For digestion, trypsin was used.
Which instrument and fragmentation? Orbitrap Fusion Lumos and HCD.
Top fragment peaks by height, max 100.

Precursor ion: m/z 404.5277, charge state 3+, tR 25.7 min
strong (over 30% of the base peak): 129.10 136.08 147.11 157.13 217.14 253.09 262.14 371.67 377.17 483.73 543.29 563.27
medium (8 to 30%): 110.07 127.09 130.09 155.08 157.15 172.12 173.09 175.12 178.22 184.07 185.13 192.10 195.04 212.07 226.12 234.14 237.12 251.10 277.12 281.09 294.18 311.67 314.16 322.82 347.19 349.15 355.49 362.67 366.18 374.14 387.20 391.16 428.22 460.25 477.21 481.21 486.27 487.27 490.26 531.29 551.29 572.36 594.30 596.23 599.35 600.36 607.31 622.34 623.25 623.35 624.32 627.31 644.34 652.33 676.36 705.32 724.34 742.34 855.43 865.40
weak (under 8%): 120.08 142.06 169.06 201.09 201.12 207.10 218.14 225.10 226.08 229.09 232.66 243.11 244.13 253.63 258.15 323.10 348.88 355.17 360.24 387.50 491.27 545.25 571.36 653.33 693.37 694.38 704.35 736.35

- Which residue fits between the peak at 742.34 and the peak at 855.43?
  A gap of 113.09 fits leucine or isoleucine (L/I), residue mass 113.08.

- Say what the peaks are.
  371.67 -> y6^2, 262.14 -> y2, 147.11 -> y1, 129.10 -> y1-H2O, 483.73 -> y8-NH3^2, 377.17 -> y3, 490.26 -> y4, 481.21 -> int DHID, 742.34 -> y6, 428.22 -> y7^2, 130.09 -> y1-NH3, 366.18 -> int IDH, 627.31 -> y5, 314.16 -> y5^2, 212.07 -> b2-NH3, 110.07 -> imm(H), 855.43 -> y7, 362.67 -> y6-H2O^2, 724.34 -> y6-H2O, 244.13 -> y2-H2O, 229.09 -> b2

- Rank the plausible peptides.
  NNQIDHIDDK
Confidence in the match: 99%

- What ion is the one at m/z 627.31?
  At m/z 627.31: y5, corresponding to the last 5 residues (HIDDK), charge 1+.

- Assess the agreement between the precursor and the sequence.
  The computed m/z is 404.5266; the error is therefore +2.8 ppm.

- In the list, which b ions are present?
  b2.

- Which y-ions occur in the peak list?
  y1, y2, y3, y4, y5, y6 and y7.